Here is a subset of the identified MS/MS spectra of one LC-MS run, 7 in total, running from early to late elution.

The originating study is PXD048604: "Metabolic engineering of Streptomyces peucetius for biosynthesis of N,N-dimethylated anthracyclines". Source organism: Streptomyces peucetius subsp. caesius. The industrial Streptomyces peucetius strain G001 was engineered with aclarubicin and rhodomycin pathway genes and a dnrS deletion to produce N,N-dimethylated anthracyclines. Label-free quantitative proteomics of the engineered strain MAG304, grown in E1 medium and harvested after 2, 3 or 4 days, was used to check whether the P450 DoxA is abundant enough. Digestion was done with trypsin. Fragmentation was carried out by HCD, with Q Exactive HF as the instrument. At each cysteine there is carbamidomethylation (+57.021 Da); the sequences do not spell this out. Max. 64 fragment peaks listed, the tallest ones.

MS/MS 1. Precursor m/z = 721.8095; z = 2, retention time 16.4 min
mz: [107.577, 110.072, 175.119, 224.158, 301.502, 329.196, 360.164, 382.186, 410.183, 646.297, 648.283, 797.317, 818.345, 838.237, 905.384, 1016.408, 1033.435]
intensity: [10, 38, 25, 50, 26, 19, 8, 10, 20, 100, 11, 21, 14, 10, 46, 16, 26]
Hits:
1. NTGHQSGDPVCDR | high, 90%
Source protein: Acyl-ACP desaturase (OGH68_32470, A0ABY6III7)
Protein's organism: Streptomyces peucetius
Labelled peaks:
y_5 646.297
y_8 905.384
immonium H 110.072
y_9 1033.435
y_1 175.119
b_8 797.317
y_9-NH3 1016.408
y_7 818.345

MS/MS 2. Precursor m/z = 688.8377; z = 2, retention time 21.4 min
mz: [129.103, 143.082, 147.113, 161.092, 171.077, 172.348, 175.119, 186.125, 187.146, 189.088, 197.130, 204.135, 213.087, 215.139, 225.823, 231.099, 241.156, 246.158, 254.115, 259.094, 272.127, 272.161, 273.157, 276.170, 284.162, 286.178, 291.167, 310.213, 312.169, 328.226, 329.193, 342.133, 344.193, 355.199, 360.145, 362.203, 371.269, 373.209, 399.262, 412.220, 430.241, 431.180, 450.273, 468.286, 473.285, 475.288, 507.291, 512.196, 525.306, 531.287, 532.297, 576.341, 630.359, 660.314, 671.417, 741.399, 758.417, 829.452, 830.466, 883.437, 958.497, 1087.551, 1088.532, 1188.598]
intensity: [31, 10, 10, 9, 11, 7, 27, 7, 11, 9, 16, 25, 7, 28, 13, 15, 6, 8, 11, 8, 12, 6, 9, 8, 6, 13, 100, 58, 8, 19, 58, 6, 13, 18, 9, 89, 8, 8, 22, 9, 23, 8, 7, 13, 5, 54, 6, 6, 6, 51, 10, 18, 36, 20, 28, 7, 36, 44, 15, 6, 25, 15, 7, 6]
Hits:
1. TSTEEAQVTTPGR | very high, 99%
Labelled peaks:
y_3 329.193
y_5 531.287
y_8 829.452
y_7 758.417
y_6 630.359
y_1 175.119
y_9 958.497
y_4 430.241
y_10 1087.551
b_3-H2O 272.127
b_2-H2O 171.077
a_2 161.092
b_2 189.088
y_3-NH3 312.169
internal TEEA 431.180
y_7-NH3 741.399
y_11 1188.598

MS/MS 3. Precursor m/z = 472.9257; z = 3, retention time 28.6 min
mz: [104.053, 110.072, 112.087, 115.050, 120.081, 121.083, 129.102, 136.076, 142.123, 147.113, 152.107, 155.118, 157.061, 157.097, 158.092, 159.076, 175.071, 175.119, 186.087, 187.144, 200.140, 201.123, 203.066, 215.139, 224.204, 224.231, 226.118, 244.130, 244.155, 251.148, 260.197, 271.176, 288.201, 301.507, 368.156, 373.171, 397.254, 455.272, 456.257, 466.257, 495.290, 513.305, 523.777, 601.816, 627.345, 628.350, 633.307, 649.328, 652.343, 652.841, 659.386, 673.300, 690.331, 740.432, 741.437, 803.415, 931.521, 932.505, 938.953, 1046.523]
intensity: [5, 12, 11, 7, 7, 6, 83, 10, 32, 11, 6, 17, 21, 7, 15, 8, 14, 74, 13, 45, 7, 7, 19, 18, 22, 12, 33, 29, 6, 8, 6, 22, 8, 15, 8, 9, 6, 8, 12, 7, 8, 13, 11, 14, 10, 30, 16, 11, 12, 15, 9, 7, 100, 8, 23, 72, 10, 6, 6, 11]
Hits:
1. ITGVDKLGGYTHR | very high, 99%
Labelled peaks:
y_6 690.331
internal GV-CO 129.102
y_1 175.119
y_7 803.415
a_2 187.144
internal DK 244.130
b_2 215.139
y_5 633.307
y_12^2 iso1 652.841
y_1-NH3 158.092
y_11^2 601.816
y_12^2 652.343
immonium H 110.072
y_9^2 523.777
y_9 1046.523
immonium R-NH3 112.087
y_8 931.521
immonium Y 136.076
internal TGVD 373.171
internal TG 159.076
internal GG 115.050
internal GV 157.097
y_6-NH3 673.300
y_8^2 466.257

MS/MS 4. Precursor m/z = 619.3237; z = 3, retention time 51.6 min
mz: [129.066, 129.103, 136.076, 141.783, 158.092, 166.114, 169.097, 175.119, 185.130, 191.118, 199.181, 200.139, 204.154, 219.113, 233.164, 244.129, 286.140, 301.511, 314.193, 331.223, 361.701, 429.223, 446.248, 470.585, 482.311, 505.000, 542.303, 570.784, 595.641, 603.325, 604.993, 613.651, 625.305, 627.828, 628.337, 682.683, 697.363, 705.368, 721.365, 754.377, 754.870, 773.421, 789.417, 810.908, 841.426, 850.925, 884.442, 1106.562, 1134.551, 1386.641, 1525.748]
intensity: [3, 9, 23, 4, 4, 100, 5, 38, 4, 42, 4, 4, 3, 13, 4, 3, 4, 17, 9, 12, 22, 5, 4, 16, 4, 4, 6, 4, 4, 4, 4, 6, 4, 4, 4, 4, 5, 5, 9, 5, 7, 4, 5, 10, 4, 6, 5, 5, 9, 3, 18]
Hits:
1. AFLDRLGMTEYLDRR | very high, 99%
Source protein: ABC transporter ATP-binding protein (OGH68_07805, A0ABY6I341)
Protein's organism: Streptomyces peucetius
Labelled peaks:
y_2^2 166.114
a_2 191.118
y_1 175.119
immonium Y 136.076
y_5^2 361.701
b_13 1525.748
b_2 219.113
y_2 331.223
y_13-NH3^2 810.908
b_10 1134.551
y_2-NH3 314.193
b_13-NH3^2 754.870
parent-NH3^3 613.651
y_4-NH3 542.303
y_11^2 705.368
y_14-NH3^2 884.442
a_10 1106.562
y_3-NH3 429.223
b_13-H2O^2 754.377
y_1-NH3 158.092
b_5 603.325
b_14^2 841.426
y_14^3 595.641
y_3 446.248
b_7 773.421
y_9^2 570.784

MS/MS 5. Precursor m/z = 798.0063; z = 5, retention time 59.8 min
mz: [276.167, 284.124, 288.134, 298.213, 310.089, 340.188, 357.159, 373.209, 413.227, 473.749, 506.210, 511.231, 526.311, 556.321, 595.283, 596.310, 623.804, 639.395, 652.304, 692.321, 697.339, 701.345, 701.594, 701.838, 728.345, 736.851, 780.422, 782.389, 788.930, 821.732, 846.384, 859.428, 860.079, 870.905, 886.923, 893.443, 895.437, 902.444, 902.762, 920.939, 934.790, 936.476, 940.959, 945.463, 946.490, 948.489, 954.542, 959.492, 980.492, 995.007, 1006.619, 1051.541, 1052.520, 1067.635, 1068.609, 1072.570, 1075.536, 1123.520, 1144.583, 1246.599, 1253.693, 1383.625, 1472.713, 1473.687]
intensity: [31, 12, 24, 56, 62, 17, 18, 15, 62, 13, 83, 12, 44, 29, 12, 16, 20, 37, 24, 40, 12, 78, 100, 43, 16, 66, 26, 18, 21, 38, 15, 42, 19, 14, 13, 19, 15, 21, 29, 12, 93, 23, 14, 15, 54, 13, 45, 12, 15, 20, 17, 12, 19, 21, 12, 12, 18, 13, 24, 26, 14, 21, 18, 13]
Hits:
1. LLALGARPVDVGQTGTENWHVLADPEGNEFCLLHTR | high, 90%
Labelled peaks:
y_12^2 736.851
y_3 413.227
b_3 298.213
y_7 946.490
y_4 526.311
y_5 639.395
y_2 276.167
y_10 1246.599
y_10^2 623.804
y_8 1075.536
y_6-NH3 782.389
y_12 1472.713
y_12-NH3^2 728.345
y_7^2 473.749
internal ADP 284.124

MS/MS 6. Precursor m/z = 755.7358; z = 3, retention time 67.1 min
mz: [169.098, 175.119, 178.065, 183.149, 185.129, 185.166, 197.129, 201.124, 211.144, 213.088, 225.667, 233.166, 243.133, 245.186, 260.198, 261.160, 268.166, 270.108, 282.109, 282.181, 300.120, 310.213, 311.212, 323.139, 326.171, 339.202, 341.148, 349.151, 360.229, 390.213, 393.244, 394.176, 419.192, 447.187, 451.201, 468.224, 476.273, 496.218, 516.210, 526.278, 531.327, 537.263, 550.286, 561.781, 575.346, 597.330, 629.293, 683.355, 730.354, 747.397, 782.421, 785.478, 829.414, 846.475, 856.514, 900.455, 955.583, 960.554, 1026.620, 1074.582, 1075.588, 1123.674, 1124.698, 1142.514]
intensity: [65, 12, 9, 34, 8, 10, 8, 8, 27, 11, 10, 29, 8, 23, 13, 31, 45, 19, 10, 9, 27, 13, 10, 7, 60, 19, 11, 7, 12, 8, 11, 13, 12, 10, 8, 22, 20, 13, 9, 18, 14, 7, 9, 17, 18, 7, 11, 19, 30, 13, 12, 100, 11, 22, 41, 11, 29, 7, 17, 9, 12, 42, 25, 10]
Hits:
1. AGYGFPSDFSLPAVAPLVSELK | high, 90%
Labelled peaks:
y_7 785.478
internal PAV 268.166
y_11 1123.674
y_8 856.514
y_9 955.583
internal PSD 300.120
a_5 468.224
y_4 476.273
internal PAVA 339.202
y_5 575.346
y_10 1026.620
b_5 496.218
y_2 260.198
internal PLV 310.213
y_7^2 393.244
internal PSD-H2O 282.109
internal FPSD 447.187
b_11 1142.514
internal LPA 282.181
b_4 349.151

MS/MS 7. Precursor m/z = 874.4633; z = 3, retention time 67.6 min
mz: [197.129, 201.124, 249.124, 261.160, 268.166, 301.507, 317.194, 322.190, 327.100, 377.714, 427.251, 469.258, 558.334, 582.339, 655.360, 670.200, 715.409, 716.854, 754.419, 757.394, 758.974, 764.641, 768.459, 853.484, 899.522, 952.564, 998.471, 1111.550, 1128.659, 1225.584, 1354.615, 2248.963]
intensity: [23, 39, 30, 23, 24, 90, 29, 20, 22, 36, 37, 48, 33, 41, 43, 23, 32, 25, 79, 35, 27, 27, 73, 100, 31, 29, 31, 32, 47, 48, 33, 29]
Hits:
1. LRGAAADVVVTTIENLDDADIFFR | high, 90%
Source protein: TetR/AcrR family transcriptional regulator (OGH68_07170, A0ABY6I2R7)
Protein's organism: Streptomyces peucetius
Labelled peaks:
b_9 853.484
b_8 754.419
y_3 469.258
y_10 1225.584
b_7 655.360
y_4 582.339
internal VT 201.124
b_9^2 427.251
b_8^2 377.714
y_11 1354.615
y_9 1111.550
y_8 998.471
b_10 952.564
internal IF 261.160
y_2 322.190